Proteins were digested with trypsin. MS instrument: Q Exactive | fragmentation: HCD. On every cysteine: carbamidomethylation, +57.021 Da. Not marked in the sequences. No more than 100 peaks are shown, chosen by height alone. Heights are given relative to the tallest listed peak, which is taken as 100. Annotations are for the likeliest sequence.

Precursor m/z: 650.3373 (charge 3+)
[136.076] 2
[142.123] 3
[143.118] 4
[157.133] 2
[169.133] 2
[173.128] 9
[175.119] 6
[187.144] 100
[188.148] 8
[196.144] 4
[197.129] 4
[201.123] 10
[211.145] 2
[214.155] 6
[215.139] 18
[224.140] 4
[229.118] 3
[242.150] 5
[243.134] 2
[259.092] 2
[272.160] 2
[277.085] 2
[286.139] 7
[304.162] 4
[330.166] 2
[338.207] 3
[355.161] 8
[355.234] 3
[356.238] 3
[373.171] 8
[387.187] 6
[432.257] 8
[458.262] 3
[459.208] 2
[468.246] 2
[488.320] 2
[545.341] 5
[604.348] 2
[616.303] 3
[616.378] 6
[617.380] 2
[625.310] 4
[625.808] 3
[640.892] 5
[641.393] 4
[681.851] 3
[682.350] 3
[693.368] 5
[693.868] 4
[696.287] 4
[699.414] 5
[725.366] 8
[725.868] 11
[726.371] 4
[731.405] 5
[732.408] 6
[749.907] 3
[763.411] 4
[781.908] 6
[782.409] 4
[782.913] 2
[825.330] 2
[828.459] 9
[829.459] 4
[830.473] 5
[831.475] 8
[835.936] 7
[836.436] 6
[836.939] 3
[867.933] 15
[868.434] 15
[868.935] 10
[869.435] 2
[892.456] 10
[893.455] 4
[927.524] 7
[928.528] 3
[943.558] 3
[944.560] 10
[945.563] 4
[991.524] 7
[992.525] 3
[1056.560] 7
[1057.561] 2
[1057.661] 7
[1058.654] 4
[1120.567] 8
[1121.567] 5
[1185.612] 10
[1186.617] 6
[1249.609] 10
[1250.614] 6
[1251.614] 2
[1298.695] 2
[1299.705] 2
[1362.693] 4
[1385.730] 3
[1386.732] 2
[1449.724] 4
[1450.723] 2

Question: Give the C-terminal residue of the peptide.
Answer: Residue: arginine (R).

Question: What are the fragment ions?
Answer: 187.144 (a2), 215.139 (b2), 868.434 (y15++ M+1), 867.933 (y15++), 725.868 (y12++ M+1), 1249.609 (y10), 892.456 (y7), 201.123 (int(IS)), 1185.612 (y10-CH4SO), 868.935 (y15++ M+2), 828.459 (y7-CH4SO), 173.128 (int(IS-CO)), 1120.567 (y9), 725.366 (y12++), 432.257 (y3), 188.148 (a2 M+1), 373.171 (int(GDIS)), 286.139 (int(LGD)), 835.936 (y15-CH4SO++), 991.524 (y8), 927.524 (y8-CH4SO), 175.119 (y1), 1186.617 (y10-CH4SO M+1), 836.436 (y15-CH4SO++ M+1), 781.908 (y13++), 1250.614 (y10 M+1), 616.378 (y5), 387.187 (b4), 699.414 (y6-CH4SO), 1121.567 (y9 M+1), 545.341 (y4), 693.368 (y12-CH4SO++), 304.162 (y2), 625.310 (y10++), 197.129 (b2-H2O), 893.455 (y7 M+1), 693.868 (y12-CH4SO++ M+1), 829.459 (y7-CH4SO M+1), 1362.693 (y11), 726.371 (y12++ M+2), 782.409 (y13++ M+1), 1449.724 (y12), 763.411 (y6), 681.851 (y11++), 616.303 (y10-H2O++), 682.350 (y11++ M+1), 836.939 (y15-CH4SO++ M+2), 749.907 (y13-CH4SO++), 992.525 (y8 M+1), 928.528 (y8-CH4SO M+1), 1385.730 (y12-CH4SO), 625.808 (y10++ M+1), 229.118 (int(DI)), 1299.705 (y11-CH4SO M+1), 243.134 (int(LE)), 782.913 (y13++ M+2), 1298.695 (y11-CH4SO), 459.208 (int(SLEE)), 259.092 (int(EE)), 617.380 (y5 M+1), 1251.614 (y10 M+2), 869.435 (y15++ M+3), 330.166 (int(SLE)), 1450.723 (y12 M+1), 277.085 (int(EM[Oxidation])), 1386.732 (y12-CH4SO M+1), 272.160 (b3)

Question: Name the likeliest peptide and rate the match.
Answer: TLGDISLEEVEM[Oxidation]ALKER
Chance of being right: 99%
Likely co-fragmented peptide: QLILVQDILSR, 2+, precursor 649.40. Ions: 242.150 (b2), 355.234 (b3), 488.320 (y4), 731.405 (y6), 830.473 (y7), 943.558 (y8)